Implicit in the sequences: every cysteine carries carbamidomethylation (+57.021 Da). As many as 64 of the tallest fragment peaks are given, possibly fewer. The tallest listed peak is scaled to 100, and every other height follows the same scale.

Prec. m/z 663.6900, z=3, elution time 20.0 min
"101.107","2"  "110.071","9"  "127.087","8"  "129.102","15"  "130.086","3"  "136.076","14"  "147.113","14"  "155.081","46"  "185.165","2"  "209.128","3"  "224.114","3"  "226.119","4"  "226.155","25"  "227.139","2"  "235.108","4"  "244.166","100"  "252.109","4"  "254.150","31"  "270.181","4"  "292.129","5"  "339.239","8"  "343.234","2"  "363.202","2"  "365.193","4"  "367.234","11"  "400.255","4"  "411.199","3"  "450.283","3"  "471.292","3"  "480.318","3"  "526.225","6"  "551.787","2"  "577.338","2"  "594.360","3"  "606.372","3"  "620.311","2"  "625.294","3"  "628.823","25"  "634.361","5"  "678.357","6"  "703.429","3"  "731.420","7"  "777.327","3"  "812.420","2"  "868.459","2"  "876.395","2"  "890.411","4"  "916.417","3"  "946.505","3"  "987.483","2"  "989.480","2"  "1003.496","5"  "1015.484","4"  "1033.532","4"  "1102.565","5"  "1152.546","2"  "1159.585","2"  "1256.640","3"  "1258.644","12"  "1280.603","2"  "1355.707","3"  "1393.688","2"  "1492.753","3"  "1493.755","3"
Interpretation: PGVLINHPQGQDVYAGVPK [low, 50%]; PGVIINHPQGQDVYAGVPK [low, 50%]
Measured neutral mass: 1988.048 Da
Fragment ions for the first candidate:
mz,ion
101.107,immonium K
110.071,immonium H
127.087,a2
129.102,y1-H2O
130.086,y1-NH3
136.076,immonium Y
147.113,y1
155.081,b2
224.114,internal NH-CO
226.119,internal PQ
226.155,a3
227.139,y2-NH3
235.108,internal YA
244.166,y2
252.109,internal NH
254.150,b3
270.181,internal GVL
292.129,internal YAG
339.239,a4
343.234,y3
365.193,internal INH
367.234,b4
400.255,y4
411.199,internal PQGQ
471.292,y5
480.318,b5
526.225,internal PQGQD
577.338,b6-NH3
594.360,b6
620.311,b12-NH3++
625.294,internal PQGQDV
628.823,b12++
634.361,y6
678.357,b13++
703.429,a7
731.420,b7
868.459,y16++
946.505,y18++
1033.532,y10
1256.640,b12
1258.644,y12
1355.707,b13

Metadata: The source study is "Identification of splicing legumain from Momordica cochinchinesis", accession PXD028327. Taxon: Momordica cochinchinensis. Seed extract purified by cation exchange and size exclusion; 30 kDa SDS-PAGE band reduced, alkylated, in-gel digested with trypsin or chymotrypsin; UltiMate 3000 UHPLC with Orbitrap Elite, HCD fragmentation. Sample details: material: seed; extract: purified legumain fraction, SDS-PAGE gel band. Digestion: trypsin. Fragmentation: HCD; instrument: LTQ Orbitrap Elite.